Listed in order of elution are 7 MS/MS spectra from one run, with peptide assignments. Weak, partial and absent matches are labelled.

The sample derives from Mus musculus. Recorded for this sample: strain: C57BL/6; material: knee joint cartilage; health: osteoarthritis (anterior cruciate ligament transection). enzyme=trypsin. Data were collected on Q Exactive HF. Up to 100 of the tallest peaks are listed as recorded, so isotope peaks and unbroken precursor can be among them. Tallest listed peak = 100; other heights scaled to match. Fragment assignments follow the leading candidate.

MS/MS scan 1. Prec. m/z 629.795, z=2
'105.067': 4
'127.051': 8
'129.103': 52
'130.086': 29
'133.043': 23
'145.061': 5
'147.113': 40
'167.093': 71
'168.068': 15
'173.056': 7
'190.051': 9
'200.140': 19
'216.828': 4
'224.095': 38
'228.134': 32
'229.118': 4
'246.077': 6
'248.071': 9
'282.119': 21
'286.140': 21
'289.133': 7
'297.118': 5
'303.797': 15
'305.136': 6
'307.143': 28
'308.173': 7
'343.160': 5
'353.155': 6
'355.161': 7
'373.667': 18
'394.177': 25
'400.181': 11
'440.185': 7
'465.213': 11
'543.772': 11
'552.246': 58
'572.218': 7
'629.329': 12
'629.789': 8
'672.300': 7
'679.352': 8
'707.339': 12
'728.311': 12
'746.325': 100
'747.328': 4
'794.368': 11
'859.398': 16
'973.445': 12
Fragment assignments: 147.113 = y(1) +K, 307.143 = y(2) +C[+57.0215], 394.177 = y(3) +S, 465.213 = y(4) +A, 552.246 = y(5) +S, 746.325 = y(6) +H[+57.0215], 373.667 = y(6)(2+), 859.398 = y(7) +I, 973.445 = y(8) +N, 543.772 = y(9)(2+) +L, 173.056 = b(2) +GD, 286.140 = b(3) +L, 400.181 = b(4) +N, 707.339 = b(6) +IH[+57.0215], 794.368 = b(7) +S, 129.103 = y(1)-H2O, 130.086 = y(1)-NH3, 289.133 = y(2)-H2O, 728.311 = y(6)-H2O, 145.061 = a(2), 679.352 = a(6), 200.140 = internal LN-CO, 228.134 = internal LN, 229.118 = internal DL, 248.071 = internal SC[+57.0215], 282.119 = internal H[+57.0215]S, 308.173 = internal IH[+57.0215], 343.160 = internal DLN, 353.155 = internal H[+57.0215]SA, 440.185 = internal H[+57.0215]SAS, 133.043 = imm C(cam), 747.328 = y(6) isotope
Sequence: GDLNIH[+57.0215]SASC[+57.0215]K, 90%
From protein: Chitinase-like protein 3 (Chil3, O35744)
Protein positions: 385-395

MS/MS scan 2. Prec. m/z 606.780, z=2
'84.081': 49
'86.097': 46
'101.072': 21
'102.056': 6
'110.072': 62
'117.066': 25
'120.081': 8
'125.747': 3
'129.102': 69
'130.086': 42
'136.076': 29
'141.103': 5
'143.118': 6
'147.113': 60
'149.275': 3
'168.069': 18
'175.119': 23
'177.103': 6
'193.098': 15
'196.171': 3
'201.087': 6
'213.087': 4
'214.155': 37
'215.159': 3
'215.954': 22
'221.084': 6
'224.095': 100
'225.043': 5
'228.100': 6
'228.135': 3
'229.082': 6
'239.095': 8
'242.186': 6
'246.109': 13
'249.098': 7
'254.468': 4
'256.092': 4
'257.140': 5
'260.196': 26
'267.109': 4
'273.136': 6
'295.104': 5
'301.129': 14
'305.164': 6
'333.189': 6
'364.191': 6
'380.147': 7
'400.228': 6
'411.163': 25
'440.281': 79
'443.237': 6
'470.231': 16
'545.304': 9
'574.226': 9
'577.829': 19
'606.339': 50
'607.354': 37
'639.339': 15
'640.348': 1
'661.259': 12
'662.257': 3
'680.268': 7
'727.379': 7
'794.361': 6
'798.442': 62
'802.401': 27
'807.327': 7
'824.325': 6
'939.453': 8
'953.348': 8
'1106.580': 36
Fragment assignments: 147.113 = y(1) +K, 260.196 = y(2) +L, 639.339 = y(5) +SYE, 802.401 = y(6) +Y, 939.453 = y(7) +H, 470.231 = y(7)(2+), 411.163 = b(3) +[+57.0215]-SEH, 574.226 = b(4) +Y, 661.259 = b(5) +S, 824.325 = b(6) +Y, 953.348 = b(7) +E, 129.102 = y(1)-H2O, 130.086 = y(1)-NH3, 242.186 = y(2)-H2O, 256.092 = b(2)-H2O, 117.066 = a(1), 246.109 = a(2), 380.147 = internal SYE, 84.081 = imm K-NH3, 86.097 = imm L/I, 102.056 = imm E, 110.072 = imm H, 136.076 = imm Y, 640.348 = y(5) isotope, 662.257 = b(5) isotope
Sequence: [+57.0215]-SEHYSYELK, 70%

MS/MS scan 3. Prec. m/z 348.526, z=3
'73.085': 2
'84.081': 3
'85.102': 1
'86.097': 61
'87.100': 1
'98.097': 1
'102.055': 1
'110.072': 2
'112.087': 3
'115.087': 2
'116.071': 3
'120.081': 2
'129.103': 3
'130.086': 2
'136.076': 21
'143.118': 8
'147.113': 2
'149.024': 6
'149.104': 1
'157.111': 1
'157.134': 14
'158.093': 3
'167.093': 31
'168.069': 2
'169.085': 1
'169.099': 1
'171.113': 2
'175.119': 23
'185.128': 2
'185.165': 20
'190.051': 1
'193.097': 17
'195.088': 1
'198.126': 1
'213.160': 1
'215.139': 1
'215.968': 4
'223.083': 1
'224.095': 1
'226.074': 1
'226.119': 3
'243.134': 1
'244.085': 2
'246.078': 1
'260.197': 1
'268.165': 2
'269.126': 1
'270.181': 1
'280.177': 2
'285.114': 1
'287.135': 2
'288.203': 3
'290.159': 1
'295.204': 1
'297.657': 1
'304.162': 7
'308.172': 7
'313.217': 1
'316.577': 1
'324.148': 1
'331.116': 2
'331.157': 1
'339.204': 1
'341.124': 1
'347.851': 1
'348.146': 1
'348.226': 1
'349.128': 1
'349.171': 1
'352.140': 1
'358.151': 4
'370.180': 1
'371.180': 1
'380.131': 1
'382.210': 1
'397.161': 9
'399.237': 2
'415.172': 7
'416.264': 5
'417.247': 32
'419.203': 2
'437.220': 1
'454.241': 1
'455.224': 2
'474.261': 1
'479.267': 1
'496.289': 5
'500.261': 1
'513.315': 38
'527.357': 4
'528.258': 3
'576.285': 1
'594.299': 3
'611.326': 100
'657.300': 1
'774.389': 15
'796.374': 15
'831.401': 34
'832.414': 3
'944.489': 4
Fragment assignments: 175.119 = y(1) +R, 304.162 = y(2) +E, 417.247 = y(3) +L, 611.326 = y(4) +H[+57.0215], 774.389 = y(5) +Y, 944.489 = y(7) +IG, 213.160 = b(2) +VI, 270.181 = b(3) +G, 158.093 = y(1)-NH3, 287.135 = y(2)-NH3, 399.237 = y(3)-H2O, 594.299 = y(4)-NH3, 297.657 = y(4)-NH3(2+), 185.165 = a(2), 143.118 = internal IG-CO, 171.113 = internal IG, 215.139 = internal LE-CO, 243.134 = internal LE, 280.177 = internal H[+57.0215]L-CO, 308.172 = internal H[+57.0215]L, 358.151 = internal YH[+57.0215], 415.172 = internal GYH[+57.0215], 528.258 = internal IGYH[+57.0215], 86.097 = imm L/I, 102.055 = imm E, 110.072 = imm H, 112.087 = imm R-NH3, 136.076 = imm Y, 87.100 = imm L/I isotope
Sequence: VIGYH[+57.0215]LER, 75%

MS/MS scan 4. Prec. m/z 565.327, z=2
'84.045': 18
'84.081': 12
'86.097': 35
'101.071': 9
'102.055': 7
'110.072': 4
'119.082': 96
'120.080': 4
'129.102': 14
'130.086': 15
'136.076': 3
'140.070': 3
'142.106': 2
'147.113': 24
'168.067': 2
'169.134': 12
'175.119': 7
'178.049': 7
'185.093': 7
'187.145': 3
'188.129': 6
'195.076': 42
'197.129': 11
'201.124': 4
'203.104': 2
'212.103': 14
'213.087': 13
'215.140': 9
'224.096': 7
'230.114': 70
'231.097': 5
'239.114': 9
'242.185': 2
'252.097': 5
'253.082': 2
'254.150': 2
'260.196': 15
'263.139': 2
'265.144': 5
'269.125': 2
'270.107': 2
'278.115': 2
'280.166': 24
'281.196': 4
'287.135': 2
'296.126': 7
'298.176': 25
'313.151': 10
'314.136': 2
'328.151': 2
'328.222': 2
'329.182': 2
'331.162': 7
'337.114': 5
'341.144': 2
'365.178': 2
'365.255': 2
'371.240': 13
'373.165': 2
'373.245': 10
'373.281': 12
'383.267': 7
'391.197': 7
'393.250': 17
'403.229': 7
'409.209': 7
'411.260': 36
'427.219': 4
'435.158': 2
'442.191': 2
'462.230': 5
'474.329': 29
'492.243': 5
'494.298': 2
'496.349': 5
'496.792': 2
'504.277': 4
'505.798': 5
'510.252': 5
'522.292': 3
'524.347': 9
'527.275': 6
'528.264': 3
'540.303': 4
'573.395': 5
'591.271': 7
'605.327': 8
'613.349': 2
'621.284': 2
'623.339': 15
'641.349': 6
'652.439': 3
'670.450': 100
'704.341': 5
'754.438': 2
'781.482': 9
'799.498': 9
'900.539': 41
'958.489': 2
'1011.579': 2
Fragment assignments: 147.113 = y(1) +K, 260.196 = y(2) +I, 373.281 = y(3) +L, 474.329 = y(4) +T, 573.395 = y(5) +V, 670.450 = y(6) +P, 799.498 = y(7) +E, 900.539 = y(8) +T, 230.114 = b(2) +TQ, 331.162 = b(3) +T, 129.102 = y(1)-H2O, 130.086 = y(1)-NH3, 242.185 = y(2)-H2O, 652.439 = y(6)-H2O, 781.482 = y(7)-H2O, 1011.579 = y(9)-NH3, 505.798 = y(9)-H2O(2+), 212.103 = b(2)-H2O, 213.087 = b(2)-NH3, 313.151 = b(3)-H2O, 314.136 = b(3)-NH3, 442.191 = b(4)-H2O, 169.134 = internal PV-CO, 187.145 = internal TL-CO, 197.129 = internal PV, 201.124 = internal VT, 203.104 = internal TE-CO, 215.140 = internal TL, 231.097 = internal TE, 280.166 = internal PVT-H2O, 298.176 = internal PVT, 328.151 = internal TEP, 328.222 = internal TLI, 411.260 = internal PVTL, 427.219 = internal TEPV, 524.347 = internal PVTLI, 84.045 = imm E-H2O, 84.081 = imm K-NH3, 86.097 = imm L/I, 101.071 = imm Q, 102.055 = imm E
Sequence: TQTEPVTLIK, 99%
From protein: Titin (Ttn, A2ASS6)
Protein positions: 9539-9548
Termini: one end was not made by the enzyme

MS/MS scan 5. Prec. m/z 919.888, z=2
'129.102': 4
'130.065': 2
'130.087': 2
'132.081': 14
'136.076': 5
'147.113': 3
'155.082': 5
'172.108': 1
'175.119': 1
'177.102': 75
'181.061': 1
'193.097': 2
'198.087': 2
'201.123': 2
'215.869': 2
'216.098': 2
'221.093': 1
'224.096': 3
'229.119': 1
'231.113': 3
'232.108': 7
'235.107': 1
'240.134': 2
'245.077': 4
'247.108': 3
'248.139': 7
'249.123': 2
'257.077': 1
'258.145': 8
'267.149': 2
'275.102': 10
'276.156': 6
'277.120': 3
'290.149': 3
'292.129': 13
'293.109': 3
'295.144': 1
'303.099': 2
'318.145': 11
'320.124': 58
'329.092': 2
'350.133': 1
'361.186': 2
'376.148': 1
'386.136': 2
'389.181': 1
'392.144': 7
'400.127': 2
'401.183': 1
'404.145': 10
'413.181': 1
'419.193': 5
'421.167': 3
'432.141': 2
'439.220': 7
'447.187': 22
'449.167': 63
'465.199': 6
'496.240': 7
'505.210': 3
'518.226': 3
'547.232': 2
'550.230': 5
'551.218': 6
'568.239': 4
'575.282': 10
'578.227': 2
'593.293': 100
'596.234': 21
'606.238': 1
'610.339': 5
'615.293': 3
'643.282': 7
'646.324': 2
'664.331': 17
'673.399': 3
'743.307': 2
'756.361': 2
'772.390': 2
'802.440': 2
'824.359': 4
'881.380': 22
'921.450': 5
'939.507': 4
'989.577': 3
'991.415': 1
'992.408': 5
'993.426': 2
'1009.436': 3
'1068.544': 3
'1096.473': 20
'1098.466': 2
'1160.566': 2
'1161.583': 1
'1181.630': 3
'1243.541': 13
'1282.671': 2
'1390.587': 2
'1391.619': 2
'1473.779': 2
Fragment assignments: 147.113 = y(1) +K, 276.156 = y(2) +E, 439.220 = y(3) +Y, 496.240 = y(4) +G, 593.293 = y(5) +P, 664.331 = y(6) +A, 824.359 = y(7) +C[+57.0215], 881.380 = y(8) +G, 1009.436 = y(9) +Q, 1096.473 = y(10) +S, 1243.541 = y(11) +F, 320.124 = b(2) +[+57.0215]-FD, 449.167 = b(3) +E, 596.234 = b(4) +F, 743.307 = b(5) +F, 129.102 = y(1)-H2O, 130.087 = y(1)-NH3, 258.145 = y(2)-H2O, 575.282 = y(5)-H2O, 646.324 = y(6)-H2O, 992.408 = y(9)-NH3, 578.227 = b(4)-H2O, 177.102 = a(1), 292.129 = a(2), 568.239 = a(4), 155.082 = internal PG, 193.097 = internal GY-CO, 198.087 = internal SQ-H2O, 216.098 = internal SQ, 221.093 = internal GY, 235.107 = internal FS, 245.077 = internal DE, 249.123 = internal EF-CO, 267.149 = internal FF-CO, 277.120 = internal EF, 295.144 = internal FF, 318.145 = internal PGY, 350.133 = internal GYE, 389.181 = internal APGY, 392.144 = internal DEF, 447.187 = internal PGYE, 136.076 = imm Y
Sequence: [+57.0215]-FDEFFSQGC[+57.0215]APGYEK, 70%

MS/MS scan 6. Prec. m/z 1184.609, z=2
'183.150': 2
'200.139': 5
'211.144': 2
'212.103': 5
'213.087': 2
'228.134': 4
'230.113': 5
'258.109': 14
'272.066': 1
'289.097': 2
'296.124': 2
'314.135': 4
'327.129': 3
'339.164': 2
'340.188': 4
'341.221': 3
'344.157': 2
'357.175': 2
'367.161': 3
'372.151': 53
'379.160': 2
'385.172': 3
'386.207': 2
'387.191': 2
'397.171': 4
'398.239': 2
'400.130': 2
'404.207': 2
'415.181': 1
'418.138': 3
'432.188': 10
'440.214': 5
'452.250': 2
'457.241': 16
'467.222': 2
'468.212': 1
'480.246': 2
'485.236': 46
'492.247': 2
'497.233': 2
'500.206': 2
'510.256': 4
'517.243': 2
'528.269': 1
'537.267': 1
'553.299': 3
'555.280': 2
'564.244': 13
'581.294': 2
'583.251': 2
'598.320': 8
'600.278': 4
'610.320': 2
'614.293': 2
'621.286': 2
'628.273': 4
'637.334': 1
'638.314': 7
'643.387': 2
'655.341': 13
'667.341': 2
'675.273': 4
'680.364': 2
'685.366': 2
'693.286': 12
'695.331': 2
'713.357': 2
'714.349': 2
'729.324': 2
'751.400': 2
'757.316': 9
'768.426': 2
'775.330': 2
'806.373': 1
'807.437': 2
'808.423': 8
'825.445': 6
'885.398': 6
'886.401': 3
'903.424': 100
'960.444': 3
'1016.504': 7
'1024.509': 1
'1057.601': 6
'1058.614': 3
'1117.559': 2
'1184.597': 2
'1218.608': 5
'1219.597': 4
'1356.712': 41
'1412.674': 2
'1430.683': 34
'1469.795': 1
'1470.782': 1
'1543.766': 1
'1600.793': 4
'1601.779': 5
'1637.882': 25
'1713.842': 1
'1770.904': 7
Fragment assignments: 564.244 = y(4), 693.286 = y(5) +E, 806.373 = y(6) +I, 903.424 = y(7) +P, 1016.504 = y(8) +I, 1117.559 = y(9) +T, 1218.608 = y(10) +T, 1430.683 = y(12) +PD, 1543.766 = y(13) +L, 1600.793 = y(14) +G, 1770.904 = y(16) +GL, 258.109 = b(2) +[+57.0215]-AE, 372.151 = b(3) +N, 485.236 = b(4) +I, 598.320 = b(5) +I, 655.341 = b(6) +G, 768.426 = b(7) +L, 825.445 = b(8) +G, 386.207 = y(3)-H2O, 387.191 = y(3)-NH3, 675.273 = y(5)-H2O, 1412.674 = y(12)-H2O, 467.222 = b(4)-H2O, 468.212 = b(4)-NH3, 581.294 = b(5)-NH3, 637.334 = b(6)-H2O, 638.314 = b(6)-NH3, 751.400 = b(7)-NH3, 807.437 = b(8)-H2O, 808.423 = b(8)-NH3, 230.113 = a(2), 344.157 = a(3), 457.241 = a(4), 183.150 = internal LP-CO, 200.139 = internal NI-CO, 211.144 = internal LP, 213.087 = internal PD, 228.134 = internal NI, 289.097 = internal C[+57.0215]Q, 296.124 = internal PDT-H2O, 314.135 = internal PDT, 339.164 = internal ENI-H2O, 340.188 = internal PIE, 341.221 = internal NII, 357.175 = internal ENI, 398.239 = internal NIIG, 400.130 = internal EC[+57.0215]Q-H2O, 415.181 = internal PDTT, 418.138 = internal EC[+57.0215]Q, 528.269 = internal PDTTI, 628.273 = internal PIEC[+57.0215]Q, 757.316 = internal PIEC[+57.0215]QE
Sequence: [+57.0215]-AENIIGLGLPDTTIPIEC[+57.0215]QEK, 60%; alternatively AE[+57.0215]NIIGLGLPDTTIPIEC[+57.0215]QEK, 10%
The peaks do not settle the modification site.

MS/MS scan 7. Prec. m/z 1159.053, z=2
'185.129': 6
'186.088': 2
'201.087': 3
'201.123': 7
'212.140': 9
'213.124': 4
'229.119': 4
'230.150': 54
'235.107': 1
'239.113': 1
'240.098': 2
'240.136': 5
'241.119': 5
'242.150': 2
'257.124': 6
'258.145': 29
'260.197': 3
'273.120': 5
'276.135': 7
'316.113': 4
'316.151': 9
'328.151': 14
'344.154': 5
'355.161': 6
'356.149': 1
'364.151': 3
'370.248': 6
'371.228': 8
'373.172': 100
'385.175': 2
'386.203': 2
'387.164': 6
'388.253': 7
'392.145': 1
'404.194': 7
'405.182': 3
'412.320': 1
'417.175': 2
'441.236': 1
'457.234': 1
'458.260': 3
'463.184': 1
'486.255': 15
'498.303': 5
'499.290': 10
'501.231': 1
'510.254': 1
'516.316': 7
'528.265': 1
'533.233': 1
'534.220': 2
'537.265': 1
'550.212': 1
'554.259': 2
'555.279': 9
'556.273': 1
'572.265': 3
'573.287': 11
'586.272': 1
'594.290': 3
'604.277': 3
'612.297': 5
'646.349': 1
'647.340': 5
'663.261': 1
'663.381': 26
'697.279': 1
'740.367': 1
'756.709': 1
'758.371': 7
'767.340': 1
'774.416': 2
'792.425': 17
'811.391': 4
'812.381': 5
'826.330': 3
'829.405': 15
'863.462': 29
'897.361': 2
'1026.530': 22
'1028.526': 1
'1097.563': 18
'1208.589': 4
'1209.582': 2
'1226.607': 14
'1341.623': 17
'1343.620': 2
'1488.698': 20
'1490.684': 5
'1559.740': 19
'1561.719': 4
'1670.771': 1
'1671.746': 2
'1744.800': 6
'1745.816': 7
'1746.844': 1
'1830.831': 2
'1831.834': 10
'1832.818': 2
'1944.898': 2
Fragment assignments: 260.197 = y(2) +LK, 388.253 = y(3) +Q, 516.316 = y(4) +Q, 663.381 = y(5) +F, 792.425 = y(6) +E, 863.462 = y(7) +A, 1026.530 = y(8) +Y, 1097.563 = y(9) +A, 1226.607 = y(10) +E, 1341.623 = y(11) +D, 1488.698 = y(12) +F, 1559.740 = y(13) +A, 1744.800 = y(15) +GQ, 1831.834 = y(16) +S, 258.145 = b(2) +[+57.0215]-SL, 373.172 = b(3) +D, 486.255 = b(4) +L, 573.287 = b(5) +S, 758.371 = b(7) +GQ, 829.405 = b(8) +A, 371.228 = y(3)-NH3, 498.303 = y(4)-H2O, 499.290 = y(4)-NH3, 646.349 = y(5)-NH3, 774.416 = y(6)-H2O, 1208.589 = y(10)-H2O, 1670.771 = y(14)-NH3, 240.136 = b(2)-H2O, 355.161 = b(3)-H2O, 555.279 = b(5)-H2O, 612.297 = b(6)-H2O, 811.391 = b(8)-H2O, 812.381 = b(8)-NH3, 230.150 = a(2), 458.260 = a(4), 186.088 = internal GQ, 201.087 = internal EA, 201.123 = internal LS, 229.119 = internal LD, 235.107 = internal AY, 242.150 = internal QL, 257.124 = internal QQ, 273.120 = internal SGQ, 276.135 = internal FQ, 316.113 = internal DEA, 316.151 = internal DLS, 344.154 = internal SGQA, 364.151 = internal EAY, 386.203 = internal LSGQ, 392.145 = internal FDE, 404.194 = internal FQQ, 463.184 = internal AFDE, 533.233 = internal EFQQ, 1209.582 = y(10)-H2O isotope, 1745.816 = y(15) isotope
Sequence: [+57.0215]-SLDLSGQAFDEAYAEFQQLK, 70%